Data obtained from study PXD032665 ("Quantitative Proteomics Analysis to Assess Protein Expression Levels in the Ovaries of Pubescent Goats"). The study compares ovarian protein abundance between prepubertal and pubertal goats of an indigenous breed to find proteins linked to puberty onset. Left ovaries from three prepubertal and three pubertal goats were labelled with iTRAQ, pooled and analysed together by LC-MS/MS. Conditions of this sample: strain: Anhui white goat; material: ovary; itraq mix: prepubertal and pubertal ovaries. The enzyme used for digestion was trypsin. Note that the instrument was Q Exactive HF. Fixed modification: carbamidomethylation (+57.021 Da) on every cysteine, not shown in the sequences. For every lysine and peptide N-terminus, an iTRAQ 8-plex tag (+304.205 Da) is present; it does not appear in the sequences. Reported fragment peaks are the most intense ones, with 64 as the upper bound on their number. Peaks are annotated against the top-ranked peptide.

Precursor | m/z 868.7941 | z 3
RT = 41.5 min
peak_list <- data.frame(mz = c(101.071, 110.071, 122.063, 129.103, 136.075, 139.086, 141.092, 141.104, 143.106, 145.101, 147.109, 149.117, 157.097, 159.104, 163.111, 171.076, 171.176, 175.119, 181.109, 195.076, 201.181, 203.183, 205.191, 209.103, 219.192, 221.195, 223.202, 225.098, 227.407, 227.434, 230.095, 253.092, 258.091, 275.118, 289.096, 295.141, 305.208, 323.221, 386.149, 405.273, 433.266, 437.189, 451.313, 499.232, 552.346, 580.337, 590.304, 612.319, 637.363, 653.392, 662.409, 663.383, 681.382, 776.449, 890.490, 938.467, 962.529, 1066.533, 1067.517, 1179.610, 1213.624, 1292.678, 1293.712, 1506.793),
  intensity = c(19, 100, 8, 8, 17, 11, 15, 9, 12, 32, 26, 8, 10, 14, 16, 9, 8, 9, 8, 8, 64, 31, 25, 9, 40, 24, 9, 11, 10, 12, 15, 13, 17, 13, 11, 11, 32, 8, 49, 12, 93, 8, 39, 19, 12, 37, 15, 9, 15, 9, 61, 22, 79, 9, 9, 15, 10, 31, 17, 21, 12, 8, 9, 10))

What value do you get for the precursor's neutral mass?
Subtract 1.00728 from the m/z and multiply the result by 3: 2603.360 Da.

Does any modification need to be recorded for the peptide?
The answer is no.

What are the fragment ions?
451.313 → y1 +K
662.409 → y3 +PN
776.449 → y4 +N
890.490 → y5 +N
1213.624 → y8 +DHA
433.266 → b1 +Q
580.337 → b2 +F
681.382 → b3 +T
938.467 → b5 +PC
1066.533 → b6 +Q
1179.610 → b7 +L
1292.678 → b8 +L
1506.793 → b10 +VD
663.383 → b3-18
405.273 → a1
552.346 → a2
653.392 → a3
181.109 → HA-28 internal
209.103 → HA internal
225.098 → DH-28 internal
230.095 → PC-28 internal
253.092 → DH internal
258.091 → PC internal
289.096 → CQ internal
386.149 → PCQ internal
437.189 → HANN internal
499.232 → PCQL internal
101.071 → Q immonium
110.071 → H immonium
305.208 → tag ion

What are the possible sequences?
QFTPCQLLVDHANNPNK 99%

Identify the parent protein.
Trifunctional enzyme subunit alpha, mitochondrial (A0A8C2S4R9), residues 746 to 762; the same sequence is also encoded elsewhere (other genes: 3).

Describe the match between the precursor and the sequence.
The theoretical value, m/z 868.7986, yields a relative error of -5.2 ppm.

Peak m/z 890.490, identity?
The peak at m/z 890.490 belongs to y5, i.e. the last 5 residues (NNPNK), charge 1+.